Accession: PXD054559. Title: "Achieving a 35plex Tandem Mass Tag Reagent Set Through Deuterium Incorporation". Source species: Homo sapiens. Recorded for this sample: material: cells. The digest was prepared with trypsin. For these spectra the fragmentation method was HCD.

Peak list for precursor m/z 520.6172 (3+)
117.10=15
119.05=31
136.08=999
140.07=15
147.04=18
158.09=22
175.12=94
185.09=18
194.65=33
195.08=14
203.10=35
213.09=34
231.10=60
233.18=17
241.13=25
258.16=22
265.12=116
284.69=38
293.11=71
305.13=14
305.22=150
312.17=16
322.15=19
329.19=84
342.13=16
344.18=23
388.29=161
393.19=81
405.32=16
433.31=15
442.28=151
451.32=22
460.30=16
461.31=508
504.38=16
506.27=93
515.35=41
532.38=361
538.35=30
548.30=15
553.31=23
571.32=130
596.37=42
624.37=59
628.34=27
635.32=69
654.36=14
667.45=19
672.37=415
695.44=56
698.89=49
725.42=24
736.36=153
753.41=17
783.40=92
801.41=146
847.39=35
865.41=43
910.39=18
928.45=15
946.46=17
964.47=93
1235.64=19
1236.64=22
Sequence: VK(tmtpro)YETELAM(ox)R [0.99]
Molecular formula: C62[13C]7H115N15[15N]2O21S | Monoisotopic mass: 1558.8350 Da | Precursor neutral mass: 1558.830 Da | Residues whose order the peaks leave open: V1-K2
Marked peaks:
136.08	immonium Y
158.09	y1-NH3
175.12	y1
203.10	internal ET-CO
213.09	internal ET-H2O
231.10	internal ET
258.16	y2-CH4SO
265.12	internal YE-CO
293.11	internal YE
305.13	y2-NH3
305.22	tag ion
322.15	y2
329.19	y3-CH4SO
344.18	internal TEL
393.19	y3
442.28	y4-CH4SO
504.38	a2
506.27	y4
515.35	b2-NH3
532.38	b2
571.32	y5-CH4SO
596.37	internal K(tmtpro)Y
635.32	y5
667.45	a3
672.37	y6-CH4SO
695.44	b3
725.42	internal K(tmtpro)YE
736.36	y6
801.41	y7-CH4SO
847.39	y7-H2O
865.41	y7
964.47	y8-CH4SO